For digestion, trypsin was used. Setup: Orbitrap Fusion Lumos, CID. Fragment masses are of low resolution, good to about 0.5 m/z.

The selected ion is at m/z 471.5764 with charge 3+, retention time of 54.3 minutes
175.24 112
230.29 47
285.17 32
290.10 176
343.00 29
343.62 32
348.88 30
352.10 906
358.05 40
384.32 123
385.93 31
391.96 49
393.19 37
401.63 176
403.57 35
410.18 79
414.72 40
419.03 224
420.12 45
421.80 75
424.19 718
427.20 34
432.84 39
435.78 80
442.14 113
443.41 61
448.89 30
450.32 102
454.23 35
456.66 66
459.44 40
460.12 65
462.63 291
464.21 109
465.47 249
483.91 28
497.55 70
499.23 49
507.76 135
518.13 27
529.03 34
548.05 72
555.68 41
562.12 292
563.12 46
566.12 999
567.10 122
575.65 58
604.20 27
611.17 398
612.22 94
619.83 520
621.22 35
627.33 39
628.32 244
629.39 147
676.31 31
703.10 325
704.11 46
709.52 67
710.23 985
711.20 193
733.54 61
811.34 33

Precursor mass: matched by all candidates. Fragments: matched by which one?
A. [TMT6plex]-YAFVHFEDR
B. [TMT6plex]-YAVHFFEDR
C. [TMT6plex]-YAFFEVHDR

Answer: A
Ion types: b and y; matched: 15 for A, 11 for B and 9 for C.

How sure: almost certain, 99%
Fragment matches: {"y4": 566.12, "b4": 710.23, "y5++": 352.10, "b5++": 424.19, "b8++": 619.83, "b3": 611.17, "y5": 703.10, "b7++": 562.12, "precursor-H2O+++": 465.47, "y3": 419.03, "b4 13C": 711.20, "y6++": 401.63, "y2": 290.10, "y4 13C": 567.10, "b2": 464.21, "b3 13C": 612.22, "y5 13C": 704.11, "y3 13C": 420.12}